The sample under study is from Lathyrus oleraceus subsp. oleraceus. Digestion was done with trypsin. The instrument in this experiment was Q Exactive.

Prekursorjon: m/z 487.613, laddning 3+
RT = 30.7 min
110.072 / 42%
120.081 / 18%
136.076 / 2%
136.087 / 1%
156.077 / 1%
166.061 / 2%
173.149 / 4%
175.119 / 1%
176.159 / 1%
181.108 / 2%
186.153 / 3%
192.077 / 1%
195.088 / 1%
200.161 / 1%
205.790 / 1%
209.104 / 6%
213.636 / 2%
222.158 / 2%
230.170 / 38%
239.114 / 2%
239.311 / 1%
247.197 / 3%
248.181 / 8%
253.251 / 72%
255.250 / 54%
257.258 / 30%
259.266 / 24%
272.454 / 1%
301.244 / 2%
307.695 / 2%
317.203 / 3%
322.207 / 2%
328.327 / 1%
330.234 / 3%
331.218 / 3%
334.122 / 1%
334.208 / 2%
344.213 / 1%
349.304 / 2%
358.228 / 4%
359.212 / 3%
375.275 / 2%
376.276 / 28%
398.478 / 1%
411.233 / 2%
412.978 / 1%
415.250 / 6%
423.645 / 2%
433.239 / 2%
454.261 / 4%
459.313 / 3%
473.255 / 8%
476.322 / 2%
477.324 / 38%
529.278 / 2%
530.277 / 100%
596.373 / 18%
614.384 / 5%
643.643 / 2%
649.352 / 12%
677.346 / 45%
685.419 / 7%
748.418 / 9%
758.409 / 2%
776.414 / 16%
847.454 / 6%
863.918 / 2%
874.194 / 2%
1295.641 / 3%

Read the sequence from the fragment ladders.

Precursor record: m/z 487.613 | charge 3+ | neutral mass 1459.817 Da.

y series from the C-terminal end, starting value H2O + H+ (19.018):
y1 376.276: +357.258 = K(+229.16)
y2 477.324: +101.048 = T
y3 614.384: +137.060 = H
y4 685.419: +71.035 = A
Last y ion to whole peptide (MH+): 775.41 = an open gap

Beginning at a proton (1.007), read the b ions from the N-terminus:
b1 358.228: +357.221 = Q with the terminal +229.16
b2 415.250: +57.022 = G
b3 530.277: +115.027 = D
b4 677.346: +147.069 = F
b5 776.414: +99.068 = V
b6 847.454: +71.040 = A
From the last b ion to the whole peptide (MH+ - H2O): 595.36 = an open gap

Matched to (tmt)-QGDFVAHTK(tmt), 1459.819 Da calc.

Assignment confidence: near certain
Peak assignments: 376.276 [y1+], 477.324 [y2+], 614.384 [y3+], 307.695 [y3++], 685.419 [y4+], 358.228 [b1+], 415.250 [b2+], 530.277 [b3+], 677.346 [b4+], 776.414 [b5+], 847.454 [b6+], 459.313 [y2-H2O+], 596.373 [y3-H2O+], 334.208 [y4-H2O++], 758.409 [b5-H2O+], 330.234 [a1+], 649.352 [a4+], 748.418 [a5+], 181.108 [int AH-CO], 209.104 [int AH], 239.114 [int HT], 110.072 [Imm-H], 120.081 [Imm-F], 230.170 [intact tag]